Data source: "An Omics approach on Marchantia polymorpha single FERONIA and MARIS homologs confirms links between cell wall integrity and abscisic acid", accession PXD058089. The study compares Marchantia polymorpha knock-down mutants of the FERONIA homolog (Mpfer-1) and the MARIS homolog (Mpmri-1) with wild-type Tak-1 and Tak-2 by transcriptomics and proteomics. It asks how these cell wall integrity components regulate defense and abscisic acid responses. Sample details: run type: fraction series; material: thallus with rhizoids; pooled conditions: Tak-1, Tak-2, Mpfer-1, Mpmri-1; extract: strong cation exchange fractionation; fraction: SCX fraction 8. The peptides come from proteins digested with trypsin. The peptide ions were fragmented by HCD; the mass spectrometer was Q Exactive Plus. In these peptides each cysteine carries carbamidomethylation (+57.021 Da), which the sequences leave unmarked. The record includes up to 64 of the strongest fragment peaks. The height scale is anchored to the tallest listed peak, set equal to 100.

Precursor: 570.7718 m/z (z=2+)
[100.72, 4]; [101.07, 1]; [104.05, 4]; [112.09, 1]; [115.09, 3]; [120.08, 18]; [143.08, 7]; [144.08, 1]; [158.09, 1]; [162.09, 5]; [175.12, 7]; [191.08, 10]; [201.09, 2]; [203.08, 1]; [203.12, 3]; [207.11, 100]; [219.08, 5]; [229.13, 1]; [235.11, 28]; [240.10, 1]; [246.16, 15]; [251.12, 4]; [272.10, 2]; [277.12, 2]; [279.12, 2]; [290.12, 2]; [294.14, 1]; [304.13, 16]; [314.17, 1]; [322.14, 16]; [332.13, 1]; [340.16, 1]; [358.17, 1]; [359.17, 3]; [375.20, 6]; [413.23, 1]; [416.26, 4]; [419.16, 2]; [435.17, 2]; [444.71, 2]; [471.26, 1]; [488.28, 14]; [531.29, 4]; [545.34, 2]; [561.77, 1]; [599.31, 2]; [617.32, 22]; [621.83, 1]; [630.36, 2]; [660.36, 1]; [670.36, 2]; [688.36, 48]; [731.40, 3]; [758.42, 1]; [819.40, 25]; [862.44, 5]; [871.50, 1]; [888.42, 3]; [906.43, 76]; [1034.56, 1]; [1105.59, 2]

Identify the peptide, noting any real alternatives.
- SFSMAELEAR | 0.99

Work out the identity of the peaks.
207.11 (a2+), 906.43 (y8+), 688.36 (y6+), 235.11 (b2+), 819.40 (y7+), 617.32 (y5+), 120.08 (imm(F)), 322.14 (b3+), 304.13 (b3-H2O+), 246.16 (y2+), 488.28 (y4+), 191.08 (SM-CO internal), 175.12 (y1+), 375.20 (y3+), 219.08 (SM internal), 104.05 (imm(M)), 888.42 (y8-H2O+), 599.31 (y5-H2O+), 201.09 (AE internal), 435.17 (b4-H2O+), 272.10 (SMA-H2O internal), 290.12 (SMA internal), 444.71 (y8-H2O++), 419.16 (SMAE internal), 314.17 (AEL internal), 332.13 (MAE internal), 471.26 (y4-NH3+), 112.09 (imm(R-NH3)), 203.08 (MA internal), 158.09 (y1-NH3+), 294.14 (a3+), 229.13 (y2-NH3+), 358.17 (y3-NH3+), 561.77 (p-H2O++)

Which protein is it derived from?
Clp R domain-containing protein (AXG93_1467s1190, A0A176WK36), residues 113 to 122.

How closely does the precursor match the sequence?
Taking 570.7713 as the calculated m/z, the error equals +0.8 ppm.

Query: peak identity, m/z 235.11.
What appears at m/z 235.11 is b2+, namely the first 2 residues (SF), charge 1+.